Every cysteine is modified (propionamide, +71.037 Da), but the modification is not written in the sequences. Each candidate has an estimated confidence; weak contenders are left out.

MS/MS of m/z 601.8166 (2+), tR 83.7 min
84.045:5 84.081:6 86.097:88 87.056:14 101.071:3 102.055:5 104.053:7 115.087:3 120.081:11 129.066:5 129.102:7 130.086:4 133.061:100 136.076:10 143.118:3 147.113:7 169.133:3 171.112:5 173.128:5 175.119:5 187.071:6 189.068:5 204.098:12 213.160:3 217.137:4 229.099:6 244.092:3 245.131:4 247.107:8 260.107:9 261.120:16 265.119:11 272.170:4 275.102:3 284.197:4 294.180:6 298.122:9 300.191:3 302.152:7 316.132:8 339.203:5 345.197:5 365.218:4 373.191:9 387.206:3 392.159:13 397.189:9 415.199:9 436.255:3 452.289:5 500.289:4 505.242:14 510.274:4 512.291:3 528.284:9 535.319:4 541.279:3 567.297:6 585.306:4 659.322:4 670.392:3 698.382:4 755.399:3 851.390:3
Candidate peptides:
* LGIPMSVLMGAN (prob. 0.99)
Formula: C52H91N13O15S2 | Monoisotopic mass: 1201.6199 Da | Share of listed intensity explained: 70% | Bonds covered: 8 of 11 | Taxon: Bos taurus | Precursor neutral mass: 1201.619 Da | Peptide ends: one end was not made by the enzyme
Matched peaks:
84.045 5 unassigned
84.081 6 unassigned
86.097 88 Imm-L/I
87.056 14 Imm-N
101.071 3 int. GA-CO
102.055 5 unassigned
104.053 7 Imm-M
115.087 3 unassigned
120.081 11 unassigned
129.066 5 int. GA
129.102 7 unassigned
130.086 4 unassigned
133.061 100 y1
136.076 10 unassigned
143.118 3 a2
147.113 7 unassigned
169.133 3 unassigned
171.112 5 b2
173.128 5 unassigned
175.119 5 unassigned
187.071 6 y2-NH3
189.068 5 int. MG
204.098 12 y2
213.160 3 int. VL
217.137 4 int. LM-CO
229.099 6 int. PM
244.092 3 y3-NH3
245.131 4 int. LM
247.107 8 unassigned
260.107 9 int. MGA
261.120 16 y3
265.119 11 unassigned
272.170 4 unassigned
275.102 3 unassigned
284.197 4 b3
294.180 6 unassigned
298.122 9 int. PMS-H2O
300.191 3 int. SVL
302.152 7 int. LMG
316.132 8 int. PMS
339.203 5 unassigned
345.197 5 unassigned
365.218 4 unassigned
373.191 9 int. LMGA
387.206 3 unassigned
392.159 13 y4
397.189 9 unassigned
415.199 9 int. PMSV
436.255 3 unassigned
452.289 5 unassigned
500.289 4 unassigned
505.242 14 y5
510.274 4 unassigned
512.291 3 b5
528.284 9 int. PMSVL
535.319 4 unassigned
541.279 3 unassigned
567.297 6 unassigned
585.306 4 unassigned
659.322 4 int. PMSVLM
670.392 3 a7
698.382 4 b7
755.399 3 unassigned
851.390 3 unassigned

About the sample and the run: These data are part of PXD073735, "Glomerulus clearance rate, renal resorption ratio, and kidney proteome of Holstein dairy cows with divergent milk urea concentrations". This sample is of Bos taurus origin. Sample details: strain: German Holstein; material: kidney cortex and medulla; medium: total mixed ration, 15% crude protein. Proteolysis was carried out with trypsin. What were the spectra measured on? Q Exactive HF.